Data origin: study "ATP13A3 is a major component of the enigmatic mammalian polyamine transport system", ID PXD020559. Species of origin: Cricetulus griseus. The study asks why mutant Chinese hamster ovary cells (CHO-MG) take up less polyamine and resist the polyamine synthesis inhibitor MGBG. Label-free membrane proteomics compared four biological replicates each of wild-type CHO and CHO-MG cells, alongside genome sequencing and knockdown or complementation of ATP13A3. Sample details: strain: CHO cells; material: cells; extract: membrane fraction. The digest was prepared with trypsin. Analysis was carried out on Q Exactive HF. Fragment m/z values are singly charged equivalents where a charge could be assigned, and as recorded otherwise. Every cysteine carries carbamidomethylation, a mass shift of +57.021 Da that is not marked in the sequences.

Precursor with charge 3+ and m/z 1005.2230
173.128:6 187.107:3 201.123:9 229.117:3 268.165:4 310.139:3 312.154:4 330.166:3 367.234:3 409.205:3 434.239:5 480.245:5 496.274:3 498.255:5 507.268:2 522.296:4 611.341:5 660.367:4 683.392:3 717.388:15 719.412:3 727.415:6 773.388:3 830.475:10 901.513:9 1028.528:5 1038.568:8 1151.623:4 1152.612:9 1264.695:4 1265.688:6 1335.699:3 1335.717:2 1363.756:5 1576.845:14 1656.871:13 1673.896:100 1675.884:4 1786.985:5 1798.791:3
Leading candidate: VVSVESLLALSELPPDVLNHAIGPLTSSR 90%
Formula: C134H225N35O43
Theoretical neutral mass: 3012.6496 Da
Error: -0.8 ppm
Cleavages seen: 10 of 28
Source protein: Cullin-7 isoform X1 (Cul7, A0A9J7J2Q4)
Residues: 1534-1562
Residues the ladder does not order: V1-E12, P15-V17, P24-R29
Marked peaks:
173.128 6 int. SL-CO
187.107 3 int. VS
201.123 9 int. SL
229.117 3 int. VE
268.165 4 b3-H2O
310.139 3 int. PPD
312.154 4 int. PDV
330.166 3 int. ESL
367.234 3 b4-H2O
409.205 3 int. PPDV
434.239 5 n/a
480.245 5 n/a
496.274 3 b5-H2O
498.255 5 n/a
507.268 2 n/a
522.296 4 int. PPDVL
611.341 5 n/a
660.367 4 y6
683.392 3 n/a
717.388 15 y7
719.412 3 n/a
727.415 6 n/a
773.388 3 n/a
830.475 10 y8
901.513 9 y9
1028.528 5 n/a
1038.568 8 y10
1151.623 4 n/a
1152.612 9 y11
1264.695 4 n/a
1265.688 6 y12
1335.699 3 n/a
1335.717 2 n/a
1363.756 5 n/a
1576.845 14 y15
1656.871 13 y16-NH3
1673.896 100 y16
1675.884 4 n/a
1786.985 5 y17
1798.791 3 n/a